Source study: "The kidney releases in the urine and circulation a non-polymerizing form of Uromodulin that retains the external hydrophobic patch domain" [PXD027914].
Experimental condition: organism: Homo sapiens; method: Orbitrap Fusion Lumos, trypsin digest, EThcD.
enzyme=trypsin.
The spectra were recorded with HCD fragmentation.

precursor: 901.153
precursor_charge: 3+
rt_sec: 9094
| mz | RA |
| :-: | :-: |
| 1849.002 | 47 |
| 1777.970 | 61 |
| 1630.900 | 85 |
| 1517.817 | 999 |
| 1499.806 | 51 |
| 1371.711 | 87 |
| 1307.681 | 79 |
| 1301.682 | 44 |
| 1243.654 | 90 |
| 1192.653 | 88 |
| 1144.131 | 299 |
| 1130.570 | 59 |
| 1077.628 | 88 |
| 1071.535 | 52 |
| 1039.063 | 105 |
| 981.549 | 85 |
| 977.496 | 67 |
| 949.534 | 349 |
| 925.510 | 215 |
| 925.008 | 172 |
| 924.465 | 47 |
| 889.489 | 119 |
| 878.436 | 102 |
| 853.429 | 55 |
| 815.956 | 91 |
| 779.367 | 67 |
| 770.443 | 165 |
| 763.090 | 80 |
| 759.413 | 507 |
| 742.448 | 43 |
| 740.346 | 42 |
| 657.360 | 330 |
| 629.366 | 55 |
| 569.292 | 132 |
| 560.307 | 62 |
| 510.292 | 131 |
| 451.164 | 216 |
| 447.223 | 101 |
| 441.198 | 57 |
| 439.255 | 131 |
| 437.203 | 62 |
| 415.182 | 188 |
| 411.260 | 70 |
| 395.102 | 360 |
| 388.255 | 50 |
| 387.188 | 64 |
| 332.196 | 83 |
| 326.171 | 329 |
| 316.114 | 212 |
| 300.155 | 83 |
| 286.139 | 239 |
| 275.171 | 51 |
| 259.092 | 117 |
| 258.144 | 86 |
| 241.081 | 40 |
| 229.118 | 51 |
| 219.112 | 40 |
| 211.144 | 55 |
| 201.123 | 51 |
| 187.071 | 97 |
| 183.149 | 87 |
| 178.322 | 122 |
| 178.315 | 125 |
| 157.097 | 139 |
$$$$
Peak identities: {"157.097": "b2", "183.149": "internal PL-CO", "187.071": "internal GE", "201.123": "internal SL", "211.144": "internal PL", "219.112": "internal AF", "229.118": "internal LD", "241.081": "internal EE-H2O", "258.144": "a3", "259.092": "internal EE", "275.171": "y2", "286.139": "b3", "300.155": "internal DIA", "316.114": "internal GEE", "326.171": "internal PLD", "332.196": "internal IAF", "387.188": "a4", "388.255": "y3", "415.182": "b4", "439.255": "internal PLDI", "441.198": "internal PLDD", "447.223": "internal DIAF", "510.292": "internal PLDIA", "569.292": "internal PLDDK", "657.360": "internal PLDIAF", "740.346": "b7", "759.413": "y13^2", "815.956": "y14^2", "853.429": "b8", "889.489": "y15^2", "924.465": "b9", "925.008": "y16^2", "925.510": "y16^2 iso1", "949.534": "y8", "981.549": "y17^2", "1039.063": "y18^2", "1071.535": "b10", "1077.628": "y9", "1144.131": "y20^2", "1192.653": "y10", "1301.682": "y23^2", "1307.681": "y11", "1499.806": "y13-H2O", "1517.817": "y13", "1630.900": "y14", "1777.970": "y15", "1849.002": "y16"}
Likeliest peptide: VGEEPLDIAFIPLDDKPTYSLLQK
Posterior probability: 99%
Theoretical neutral mass: 2700.4262 Da
Share of listed intensity explained: 78%
Cleavages seen: 16 of 23
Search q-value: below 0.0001
Neutral mass: 2700.437 Da
Stretches of unproven order: P5-L6, P12-L13, P17-L21, Q23-K24